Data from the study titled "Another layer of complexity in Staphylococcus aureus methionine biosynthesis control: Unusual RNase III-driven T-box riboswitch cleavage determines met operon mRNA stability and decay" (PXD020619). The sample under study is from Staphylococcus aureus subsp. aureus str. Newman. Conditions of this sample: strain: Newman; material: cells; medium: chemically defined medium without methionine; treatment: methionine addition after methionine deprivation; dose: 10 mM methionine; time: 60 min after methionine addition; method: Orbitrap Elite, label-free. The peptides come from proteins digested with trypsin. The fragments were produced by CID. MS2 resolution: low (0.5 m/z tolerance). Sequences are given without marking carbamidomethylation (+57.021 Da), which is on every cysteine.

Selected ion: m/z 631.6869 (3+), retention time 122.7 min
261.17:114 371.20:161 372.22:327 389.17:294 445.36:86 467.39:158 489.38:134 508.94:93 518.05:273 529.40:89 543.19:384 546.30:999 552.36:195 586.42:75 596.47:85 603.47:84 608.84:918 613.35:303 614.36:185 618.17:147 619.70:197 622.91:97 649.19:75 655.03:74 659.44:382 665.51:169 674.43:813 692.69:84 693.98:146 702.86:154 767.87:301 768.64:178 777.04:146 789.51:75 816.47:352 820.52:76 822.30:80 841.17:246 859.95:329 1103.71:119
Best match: HITEPLELTSLLGNISR [99%]
Monoisotopic mass: 1892.0367 Da
Error: +1.1 ppm
Matched intensity: 60%
Bond coverage: 9 of 16
Precursor neutral mass: 1892.039 Da
Residues the ladder does not order: H1-I2, T3-E7, S10-L11, N14-I15
Fragment ions:
  546.30 y5
  608.84 b11-H2O++
  674.43 b12++
  659.44 y6
  816.47 b15++
  859.95 b16++
  518.05 b9++
  552.36 b10-H2O++
  665.51 b12-H2O++
  467.39 b8++
  702.86 b13++
  618.17 b11++
  693.98 b13-H2O++
  489.38 y4
  1103.71 b10-H2O
  508.94 b9-H2O++
  822.30 y15++
  820.52 b7